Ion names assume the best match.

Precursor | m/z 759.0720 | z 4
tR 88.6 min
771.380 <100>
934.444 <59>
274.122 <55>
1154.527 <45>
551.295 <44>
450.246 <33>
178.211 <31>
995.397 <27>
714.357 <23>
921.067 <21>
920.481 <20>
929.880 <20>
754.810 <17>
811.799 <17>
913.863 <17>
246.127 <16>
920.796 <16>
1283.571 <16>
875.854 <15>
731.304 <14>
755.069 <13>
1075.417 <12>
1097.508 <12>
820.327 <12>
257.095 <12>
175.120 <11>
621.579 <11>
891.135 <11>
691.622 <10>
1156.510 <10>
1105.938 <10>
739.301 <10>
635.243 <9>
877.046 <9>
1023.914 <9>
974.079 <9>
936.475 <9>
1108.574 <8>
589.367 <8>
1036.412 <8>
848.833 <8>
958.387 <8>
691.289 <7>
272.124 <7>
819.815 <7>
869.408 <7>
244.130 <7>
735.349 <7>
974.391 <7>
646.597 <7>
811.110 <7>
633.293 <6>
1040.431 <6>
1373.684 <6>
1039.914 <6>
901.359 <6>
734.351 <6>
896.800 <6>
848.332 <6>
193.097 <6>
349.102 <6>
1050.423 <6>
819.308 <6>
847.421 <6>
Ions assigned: 175.120: y1 +R | 450.246: y4 +GAF | 551.295: y5 +T | 714.357: y6 +Y | 771.380: y7 +G | 934.444: y8 +Y | 1097.508: y9 +Y | 1154.527: y10 +G | 1283.571: y11 +E | 877.046: y23+++ | 274.122: b2 +LC(+57.02) | 875.854: b15++ | 1050.423: b18++ +EGY | 1023.914: y17-NH3++ | 246.127: a2 | 754.810: prec-NH3++++ | 349.102: int. C(+57.02)MG
Rank 1: LC(+57.02)MGPSPNLC(+57.02)EPNNKEGYYGYTGAFR + a calcium ion in place of two protons (+37.947 Da) (site open)
Confidence: possible

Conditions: The sample was obtained from Macaca mulatta. Sample details: material: depleted plasma; health: cortical injury of primary motor cortex; time: 14 days after injury (before second infusion). The peptides result from digestion with trypsin. Spectra from Orbitrap Fusion Lumos, fragmentation method HCD.